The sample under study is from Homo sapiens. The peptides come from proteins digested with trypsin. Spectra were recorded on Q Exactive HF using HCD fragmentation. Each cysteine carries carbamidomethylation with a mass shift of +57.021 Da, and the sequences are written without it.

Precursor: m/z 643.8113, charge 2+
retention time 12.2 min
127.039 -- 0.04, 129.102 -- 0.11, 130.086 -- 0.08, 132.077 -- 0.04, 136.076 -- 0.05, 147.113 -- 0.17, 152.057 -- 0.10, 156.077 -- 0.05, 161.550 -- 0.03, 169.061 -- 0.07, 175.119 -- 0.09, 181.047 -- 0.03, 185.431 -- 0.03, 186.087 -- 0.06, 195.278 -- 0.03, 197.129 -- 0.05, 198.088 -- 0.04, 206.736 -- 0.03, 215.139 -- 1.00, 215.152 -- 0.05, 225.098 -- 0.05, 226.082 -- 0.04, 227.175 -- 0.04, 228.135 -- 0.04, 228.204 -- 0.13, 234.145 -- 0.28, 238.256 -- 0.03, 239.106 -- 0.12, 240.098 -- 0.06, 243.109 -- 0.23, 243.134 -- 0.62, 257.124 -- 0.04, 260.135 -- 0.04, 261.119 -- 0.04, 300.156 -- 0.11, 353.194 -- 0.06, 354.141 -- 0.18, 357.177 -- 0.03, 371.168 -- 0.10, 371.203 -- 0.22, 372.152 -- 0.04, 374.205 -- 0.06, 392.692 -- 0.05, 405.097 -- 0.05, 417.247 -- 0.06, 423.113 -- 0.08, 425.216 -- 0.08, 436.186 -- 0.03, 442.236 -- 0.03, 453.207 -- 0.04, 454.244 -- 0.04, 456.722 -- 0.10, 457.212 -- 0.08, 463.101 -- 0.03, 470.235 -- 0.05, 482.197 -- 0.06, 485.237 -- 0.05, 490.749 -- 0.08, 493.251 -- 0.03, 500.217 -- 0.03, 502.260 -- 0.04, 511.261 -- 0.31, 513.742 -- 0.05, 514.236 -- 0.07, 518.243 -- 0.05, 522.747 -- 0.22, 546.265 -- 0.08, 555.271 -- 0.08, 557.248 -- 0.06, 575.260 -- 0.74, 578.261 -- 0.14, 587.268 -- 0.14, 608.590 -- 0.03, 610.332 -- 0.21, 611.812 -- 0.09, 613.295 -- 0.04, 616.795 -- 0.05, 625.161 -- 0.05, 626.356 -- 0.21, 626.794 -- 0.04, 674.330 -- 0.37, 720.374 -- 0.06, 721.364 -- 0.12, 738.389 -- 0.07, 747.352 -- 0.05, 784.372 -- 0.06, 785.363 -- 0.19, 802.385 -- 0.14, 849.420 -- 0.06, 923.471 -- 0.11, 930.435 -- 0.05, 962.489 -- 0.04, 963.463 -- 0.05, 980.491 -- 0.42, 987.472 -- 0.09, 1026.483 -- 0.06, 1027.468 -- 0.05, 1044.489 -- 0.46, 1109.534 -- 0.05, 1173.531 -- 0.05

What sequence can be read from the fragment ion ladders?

Converting the precursor at m/z 643.8113 (2+) to neutral mass gives 1285.608 Da.

Beginning at water plus a proton (19.018), read the y ions from the C-terminus:
y1 147.113: +128.095 = K
y2 234.145: +87.032 = S
y3 371.203: +137.058 = H
y4 518.243: +147.040 = M(+15.99)
y5 575.260: +57.017 = G
y6 674.330: +99.070 = V
y7 802.385: +128.055 = Q
y9 987.472: +185.087 = perhaps A + N, or G + Q (order unknown)
y10 1044.489: +57.017 = G
y11 1173.531: +129.042 = E
From: last y ion; to: whole peptide (MH+); difference: 113.08 = L/I

b series, read from the N-terminus, starting from a proton (1.007):
b2 243.134: +242.127 = perhaps E + L/I, or K + N (order unknown)
b3 300.156: +57.022 = G
b4 357.177: +57.021 = G
b5 485.237: +128.060 = Q
b6 613.295: +128.058 = Q

Spectrum assigned to LEGGQQVGM[Oxidation]HSK (calc. 1285.608 Da). Note that the steps do not separate L from I.

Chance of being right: 0.99
Peak assignments: a2 215.139 | y5 575.260 | b2 243.134 | y10 1044.489 | y10-CH4SO 980.491 | y6 674.330 | y5-CH4SO 511.261 | y2 234.145 | int GGQ 243.109 | y3 371.203 | y10++ 522.747 | y6-CH4SO 610.332 | y7-NH3 785.363 | y1 147.113 | y7 802.385 | y11++ 587.268 | y11-H2O++ 578.261 | b3 300.156 | y9-CH4SO 923.471 | y1-H2O 129.102 | int GGQQ 371.168 | y8-H2O++ 456.722 | y9 987.472 | prec-CH4SO++ 611.812 | y1-NH3 130.086 | y11-CH4SO++ 555.271 | y10-CH4SO++ 490.749 | y8-NH3++ 457.212 | y7-CH4SO 738.389 | y10-NH3++ 514.236 | y10-H2O 1026.483 | y3-H2O 353.194 | int GQ 186.087 | y5-H2O 557.248 | y7-H2O 784.372 | y11-CH4SO 1109.534 | int HS 225.098 | b5 485.237 | y4 518.243 | y10-NH3 1027.468 | y10-H2O++ 513.742 | y11 1173.531 | y7-H2O++ 392.692 | int EGGQ 372.152 | y4-CH4SO 454.244 | int QQ 257.124 | int QV 228.135 | b6 613.295 | b4 357.177